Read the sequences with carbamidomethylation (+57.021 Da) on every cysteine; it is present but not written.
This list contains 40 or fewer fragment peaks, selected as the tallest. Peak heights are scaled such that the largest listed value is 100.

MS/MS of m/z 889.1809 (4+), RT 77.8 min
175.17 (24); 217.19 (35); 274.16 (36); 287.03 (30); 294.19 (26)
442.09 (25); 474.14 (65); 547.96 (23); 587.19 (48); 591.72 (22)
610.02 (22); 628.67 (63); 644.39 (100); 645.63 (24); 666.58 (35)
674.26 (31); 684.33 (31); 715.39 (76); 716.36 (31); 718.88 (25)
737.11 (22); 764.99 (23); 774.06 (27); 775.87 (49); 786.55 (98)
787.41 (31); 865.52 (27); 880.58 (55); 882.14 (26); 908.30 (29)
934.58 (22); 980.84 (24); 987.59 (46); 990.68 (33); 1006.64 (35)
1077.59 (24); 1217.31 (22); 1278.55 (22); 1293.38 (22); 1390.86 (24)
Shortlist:
1) MDESQTPDQISDQTLDAKPPVGEADVAAGLAEVR (confidence 0.60)
Neutral mass: 3552.694 Da
Ions assigned:
175.17 (24) (y1); 217.19 (35) (?); 274.16 (36) (y2); 287.03 (30) (?); 294.19 (26) (y5++)
442.09 (25) (?); 474.14 (65) (y4); 547.96 (23) (?); 587.19 (48) (y5); 591.72 (22) (?)
610.02 (22) (?); 628.67 (63) (?); 644.39 (100) (y6); 645.63 (24) (?); 666.58 (35) (?)
674.26 (31) (b6-H2O or b12++); 684.33 (31) (?); 715.39 (76) (y7); 716.36 (31) (y7 iso1); 718.88 (25) (?)
737.11 (22) (?); 764.99 (23) (?); 774.06 (27) (?); 775.87 (49) (y16++); 786.55 (98) (y8)
787.41 (31) (y8 iso1); 865.52 (27) (?); 880.58 (55) (?); 882.14 (26) (?); 908.30 (29) (?)
934.58 (22) (?); 980.84 (24) (y20-H2O++ or y20-NH3++); 987.59 (46) (?); 990.68 (33) (?); 1006.64 (35) (?)
1077.59 (24) (?); 1217.31 (22) (?); 1278.55 (22) (?); 1293.38 (22) (?); 1390.86 (24) (?)

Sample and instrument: The sample was taken from Methylorubrum extorquens PA1. Sample details: strain: PA1; material: bacterial cells; setting: in planta (Arabidopsis thaliana phyllosphere). Digested with trypsin. Acquired on Orbitrap Fusion with HCD. MS2 resolution: low (0.5 m/z tolerance).